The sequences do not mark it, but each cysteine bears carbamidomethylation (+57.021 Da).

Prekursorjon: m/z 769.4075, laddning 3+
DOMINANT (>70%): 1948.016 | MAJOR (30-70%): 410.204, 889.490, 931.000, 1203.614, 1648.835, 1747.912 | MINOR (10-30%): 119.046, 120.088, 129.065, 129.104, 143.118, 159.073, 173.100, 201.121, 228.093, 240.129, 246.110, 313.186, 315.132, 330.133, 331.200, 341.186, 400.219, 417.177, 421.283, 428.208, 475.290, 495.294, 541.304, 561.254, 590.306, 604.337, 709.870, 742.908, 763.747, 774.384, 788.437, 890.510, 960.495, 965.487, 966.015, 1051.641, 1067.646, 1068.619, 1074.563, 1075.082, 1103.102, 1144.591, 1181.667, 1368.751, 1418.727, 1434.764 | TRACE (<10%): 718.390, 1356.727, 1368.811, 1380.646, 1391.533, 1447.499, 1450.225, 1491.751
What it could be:
1. TGSISIVTESKDQATAIESQLK	confident
Calculated monoisotopic mass: 2305.2013 Da
Mass error: -0.3 ppm
Bond coverage: 14 of 21
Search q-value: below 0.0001
Precursor neutral mass: 2305.201 Da
Order not shown by the fragments: S10-K11, D12-A14, A16-I17, S19-K22
Fragment matches:
* 159.073 = b2
* 201.121 = int. SI
* 246.110 = b3
* 341.186 = b4-H2O
* 428.208 = b5-H2O
* 475.290 = y4
* 541.304 = b6-H2O
* 604.337 = y5
* 709.870 = y13^2+
* 763.747 = precursor-NH3^3+
* 774.384 = y14^2+
* 788.437 = y7
* 889.490 = y8
* 931.000 = y17^2+
* 966.015 = y18-NH3^2+
* 1074.563 = y20^2+
* 1103.102 = y21^2+
* 1203.614 = y11
* 1418.727 = y13
* 1648.835 = y15
* 1747.912 = y16
* 1948.016 = y18

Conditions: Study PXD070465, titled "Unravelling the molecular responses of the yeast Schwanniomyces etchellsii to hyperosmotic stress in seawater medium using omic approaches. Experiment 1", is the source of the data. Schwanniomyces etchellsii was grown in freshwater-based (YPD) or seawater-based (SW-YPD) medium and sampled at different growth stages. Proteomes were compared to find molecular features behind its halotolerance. Sample conditions: organism: Schwanniomyces etchellsii; strain: CECT 11406; material: yeast cells. Digestion: trypsin. Mass spectrometer used: TripleTOF 6600+.